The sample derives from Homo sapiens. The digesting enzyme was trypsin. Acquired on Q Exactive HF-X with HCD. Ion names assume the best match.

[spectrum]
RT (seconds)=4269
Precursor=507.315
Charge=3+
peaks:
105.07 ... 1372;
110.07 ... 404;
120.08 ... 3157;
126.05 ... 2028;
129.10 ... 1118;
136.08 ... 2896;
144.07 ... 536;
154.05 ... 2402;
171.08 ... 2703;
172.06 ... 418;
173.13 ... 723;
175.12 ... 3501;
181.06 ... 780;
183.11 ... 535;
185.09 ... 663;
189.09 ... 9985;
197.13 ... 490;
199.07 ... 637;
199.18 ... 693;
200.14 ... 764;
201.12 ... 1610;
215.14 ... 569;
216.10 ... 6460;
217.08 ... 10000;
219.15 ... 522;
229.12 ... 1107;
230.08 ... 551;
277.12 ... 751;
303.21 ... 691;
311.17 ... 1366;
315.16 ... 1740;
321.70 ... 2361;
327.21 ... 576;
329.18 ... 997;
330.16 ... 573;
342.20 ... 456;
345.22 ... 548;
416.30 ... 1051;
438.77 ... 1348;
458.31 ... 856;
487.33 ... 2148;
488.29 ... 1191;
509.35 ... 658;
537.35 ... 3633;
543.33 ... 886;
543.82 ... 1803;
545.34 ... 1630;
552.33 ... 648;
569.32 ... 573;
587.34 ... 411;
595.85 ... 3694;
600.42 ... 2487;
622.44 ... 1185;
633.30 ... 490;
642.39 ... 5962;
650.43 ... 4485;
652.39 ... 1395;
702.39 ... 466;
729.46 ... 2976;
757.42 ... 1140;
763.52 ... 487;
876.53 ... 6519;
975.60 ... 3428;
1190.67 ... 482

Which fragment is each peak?
y1 175.12, y6^2+ 321.70, b3 327.21, int(LLD) 342.20, y3 345.22, y4 458.31, a5 509.35, b5 537.35, y5 545.34, a6 622.44, y6 642.39, b6 650.43, y7 757.42, b7 763.52, b9 975.60

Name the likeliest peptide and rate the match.
RLGPLLLDPSLAVR
Match confidence: confident
Probably co-isolated: SEISQVFEIALKR [z=3] - b2 217.08, y2 303.21, b3 330.16, y3 416.30, y4 487.33, y5 600.42, y6 729.46, y7 876.53